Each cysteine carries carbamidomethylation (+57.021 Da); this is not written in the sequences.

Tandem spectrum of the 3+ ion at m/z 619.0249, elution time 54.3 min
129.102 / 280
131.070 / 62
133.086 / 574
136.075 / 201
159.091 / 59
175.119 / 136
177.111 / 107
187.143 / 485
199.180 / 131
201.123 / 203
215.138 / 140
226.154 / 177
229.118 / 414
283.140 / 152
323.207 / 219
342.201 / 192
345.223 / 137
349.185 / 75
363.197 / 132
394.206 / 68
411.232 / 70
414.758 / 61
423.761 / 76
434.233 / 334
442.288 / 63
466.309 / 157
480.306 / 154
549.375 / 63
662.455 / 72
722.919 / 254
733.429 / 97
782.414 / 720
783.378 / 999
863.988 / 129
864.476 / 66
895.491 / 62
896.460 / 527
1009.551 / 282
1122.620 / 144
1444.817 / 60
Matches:
1. KPGQPPKLLIYWASTR (prob. 0.99)
Mods: none | Molecular formula: C88H139N23O21 | Calculated mass: 1854.0516 Da | Precursor error: +0.7 ppm | Share of listed intensity explained: 60% | Cleavages seen: 10 of 15 | From protein: Immunoglobulin kappa variable 4-1 (IGKV4-1, P06312) | Precursor neutral mass: 1854.053 Da | Residues whose order the peaks leave open: G3-Q4, P5-K7, Y11-W12, S14-T15
Peak assignments: y(1) at 175.119; y(3) at 363.197; y(4) at 434.233; y(6) at 783.378; y(7) at 896.460; y(8) at 1009.551; y(9) at 1122.620; y(12) at 1444.817; y(12)++ at 722.919; y(15)++ at 863.988; b(2) at 226.154; b(4) at 411.232; b(7) at 733.429; b(8)++ at 423.761; b(9)++ at 480.306; b(3)-H2O++ at 133.086; b(4)-NH3 at 394.206; b(8)-H2O++ at 414.758; internal PGQ at 283.140; internal PPK at 323.207; internal PPKLL at 549.375; internal PPKLLI at 662.455; Y immonium at 136.075; W immonium at 159.091

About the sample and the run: Sample source (organism): Homo sapiens. Ion dissociation was performed by HCD.